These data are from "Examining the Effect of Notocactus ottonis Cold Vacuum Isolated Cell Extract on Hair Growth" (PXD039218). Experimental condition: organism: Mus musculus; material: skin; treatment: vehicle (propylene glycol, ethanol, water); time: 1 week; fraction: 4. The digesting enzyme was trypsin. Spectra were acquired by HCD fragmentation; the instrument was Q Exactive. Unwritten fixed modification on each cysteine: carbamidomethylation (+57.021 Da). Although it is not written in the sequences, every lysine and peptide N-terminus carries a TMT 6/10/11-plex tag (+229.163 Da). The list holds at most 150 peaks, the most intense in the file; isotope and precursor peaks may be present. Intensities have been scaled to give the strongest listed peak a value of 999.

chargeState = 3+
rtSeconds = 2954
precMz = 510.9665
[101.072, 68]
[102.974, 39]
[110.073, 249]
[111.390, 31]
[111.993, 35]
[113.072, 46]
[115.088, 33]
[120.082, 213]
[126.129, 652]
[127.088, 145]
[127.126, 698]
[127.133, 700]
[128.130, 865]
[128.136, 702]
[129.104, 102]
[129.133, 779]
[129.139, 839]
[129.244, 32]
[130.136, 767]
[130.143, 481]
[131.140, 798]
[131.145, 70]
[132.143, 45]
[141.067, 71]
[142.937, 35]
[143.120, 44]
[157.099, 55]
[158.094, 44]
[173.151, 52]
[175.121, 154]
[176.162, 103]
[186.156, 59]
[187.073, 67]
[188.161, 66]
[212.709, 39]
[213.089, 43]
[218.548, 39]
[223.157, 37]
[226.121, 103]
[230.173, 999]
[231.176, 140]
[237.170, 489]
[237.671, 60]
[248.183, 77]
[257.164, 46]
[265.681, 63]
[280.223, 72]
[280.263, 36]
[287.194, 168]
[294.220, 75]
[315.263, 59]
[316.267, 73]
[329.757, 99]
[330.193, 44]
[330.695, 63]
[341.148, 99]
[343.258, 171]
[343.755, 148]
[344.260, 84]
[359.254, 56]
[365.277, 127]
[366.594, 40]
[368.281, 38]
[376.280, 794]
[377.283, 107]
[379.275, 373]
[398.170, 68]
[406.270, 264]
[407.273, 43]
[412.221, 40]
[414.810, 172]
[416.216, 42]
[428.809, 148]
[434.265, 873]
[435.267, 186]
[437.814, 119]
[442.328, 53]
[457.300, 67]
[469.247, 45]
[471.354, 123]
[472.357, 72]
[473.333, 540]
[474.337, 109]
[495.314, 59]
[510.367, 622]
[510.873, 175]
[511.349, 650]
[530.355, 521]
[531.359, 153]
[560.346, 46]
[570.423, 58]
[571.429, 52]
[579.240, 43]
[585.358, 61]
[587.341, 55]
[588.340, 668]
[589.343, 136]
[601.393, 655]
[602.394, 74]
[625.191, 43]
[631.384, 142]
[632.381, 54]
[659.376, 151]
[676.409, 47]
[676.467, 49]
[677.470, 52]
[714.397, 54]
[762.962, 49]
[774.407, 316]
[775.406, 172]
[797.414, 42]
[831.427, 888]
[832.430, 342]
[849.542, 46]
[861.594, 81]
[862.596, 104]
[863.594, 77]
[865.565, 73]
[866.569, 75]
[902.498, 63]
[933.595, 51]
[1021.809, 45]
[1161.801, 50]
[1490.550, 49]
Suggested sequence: GFPGADGVAGPK
Assignment confidence: 99%
Mods: only the fixed ones; Calculated mass: 1529.8608 Da; Precursor mass error: +11.0 ppm; Share of listed intensity explained: 72%; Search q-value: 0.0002; Precursor neutral mass: 1529.878 Da; Order not shown by the fragments: P3-G4
Peaks accounted for:
376.280 → y1 +K
473.333 → y2 +P
237.170 → y2++
530.355 → y3 +G
265.681 → y3++
601.393 → y4 +A
287.194 → b1 +G
434.265 → b2 +F
588.340 → b4 +PG
659.376 → b5 +A
774.407 → b6 +D
831.427 → b7 +G
359.254 → y1-NH3
406.270 → a2
560.346 → a4
631.384 → a5
129.104 → internal GV-CO
157.099 → internal GV
187.073 → internal AD
226.121 → internal PGA
341.148 → internal PGAD
398.170 → internal PGADG
120.082 → imm. F
230.173 → tag ion
126.129 → reporter ion
127.126 → reporter ion
127.133 → reporter ion
128.130 → reporter ion
128.136 → reporter ion
129.133 → reporter ion
129.139 → reporter ion
130.136 → reporter ion
130.143 → reporter ion
131.140 → reporter ion
131.145 → reporter ion
132.143 → reporter ion isotope
231.176 → tag ion isotope
237.671 → y2++ isotope
377.283 → y1 isotope
407.273 → a2 isotope
435.267 → b2 isotope
474.337 → y2 isotope
531.359 → y3 isotope
589.343 → b4 isotope
602.394 → y4 isotope
632.381 → a5 isotope
775.406 → b6 isotope
832.430 → b7 isotope